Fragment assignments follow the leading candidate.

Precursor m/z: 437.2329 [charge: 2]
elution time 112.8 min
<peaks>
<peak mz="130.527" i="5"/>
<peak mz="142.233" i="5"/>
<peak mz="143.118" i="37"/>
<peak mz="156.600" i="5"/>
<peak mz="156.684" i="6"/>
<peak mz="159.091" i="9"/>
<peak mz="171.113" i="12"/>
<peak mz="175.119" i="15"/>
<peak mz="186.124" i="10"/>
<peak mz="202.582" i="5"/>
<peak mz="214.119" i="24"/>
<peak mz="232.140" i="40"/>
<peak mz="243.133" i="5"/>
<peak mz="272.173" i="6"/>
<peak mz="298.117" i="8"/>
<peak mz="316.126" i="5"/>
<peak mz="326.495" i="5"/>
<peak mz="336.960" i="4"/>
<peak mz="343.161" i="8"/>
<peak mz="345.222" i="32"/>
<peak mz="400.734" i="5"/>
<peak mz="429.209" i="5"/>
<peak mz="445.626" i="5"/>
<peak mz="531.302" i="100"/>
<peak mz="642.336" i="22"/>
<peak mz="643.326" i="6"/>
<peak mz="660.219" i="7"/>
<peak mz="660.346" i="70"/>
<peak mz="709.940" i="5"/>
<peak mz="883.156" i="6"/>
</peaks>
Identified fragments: y1+ +R = 175.119 | y2+ +G = 232.140 | y3+ +L = 345.222 | y4+ +W = 531.302 | y5+ +E = 660.346 | b2+ +[Carbamyl]-GL = 214.119 | b3+ +E = 343.161 | y5-NH3+ = 643.326 | a2+ = 186.124 | int. LG-CO = 143.118 | int. LG = 171.113 | int. LE = 243.133 | int. EW-H2O = 298.117 | int. EW = 316.126 | Imm-W = 159.091
Rank 1: [Carbamyl]-GLEWLGR
How sure: fairly high
Elemental formula: C39H60N12O11 | Calculated monoisotopic mass: 872.4505 Da | Bond coverage: 5 of 6 | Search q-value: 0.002 | Observed mass: 872.451 Da | Order taken from the database: G1-L2

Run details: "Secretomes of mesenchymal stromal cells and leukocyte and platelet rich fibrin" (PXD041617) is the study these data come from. Organism: Homo sapiens. Experimental condition: material: L-PRF conditioned medium; extract: conditioned medium, 3 kDa ultrafiltration. Proteolytic enzyme: trypsin. Instrument: LTQ Orbitrap Elite, HCD.